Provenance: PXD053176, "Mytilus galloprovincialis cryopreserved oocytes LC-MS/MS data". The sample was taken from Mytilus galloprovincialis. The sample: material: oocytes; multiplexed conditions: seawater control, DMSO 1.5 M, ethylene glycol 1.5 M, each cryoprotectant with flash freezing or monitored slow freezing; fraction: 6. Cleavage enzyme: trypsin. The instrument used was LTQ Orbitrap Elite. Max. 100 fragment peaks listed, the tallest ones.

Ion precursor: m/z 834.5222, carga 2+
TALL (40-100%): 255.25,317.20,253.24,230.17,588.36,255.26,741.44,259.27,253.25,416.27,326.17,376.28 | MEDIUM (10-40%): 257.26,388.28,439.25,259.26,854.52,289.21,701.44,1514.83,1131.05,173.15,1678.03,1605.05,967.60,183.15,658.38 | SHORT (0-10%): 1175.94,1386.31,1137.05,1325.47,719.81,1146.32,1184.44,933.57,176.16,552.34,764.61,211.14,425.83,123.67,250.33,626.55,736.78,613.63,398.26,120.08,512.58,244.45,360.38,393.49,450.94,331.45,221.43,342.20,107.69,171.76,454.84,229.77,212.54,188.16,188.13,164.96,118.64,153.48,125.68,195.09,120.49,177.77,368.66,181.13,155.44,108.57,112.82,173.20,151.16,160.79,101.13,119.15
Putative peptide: [TMT6plex]-SVPIDLLLPDK[TMT6plex] (near certain)
Error: +1.4 ppm | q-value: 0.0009
Labelled peaks: 230.17 = whole tag | 289.21 = a1 | 317.20 = b1 | 326.17 = internal PID | 342.20 = internal IDL | 376.28 = y1 | 388.28 = a2 | 398.26 = b2-H2O | 416.27 = b2 | 439.25 = internal PIDL | 552.34 = internal PIDLL | 588.36 = y3 | 701.44 = y4 | 741.44 = b5 | 854.52 = b6 | 967.60 = b7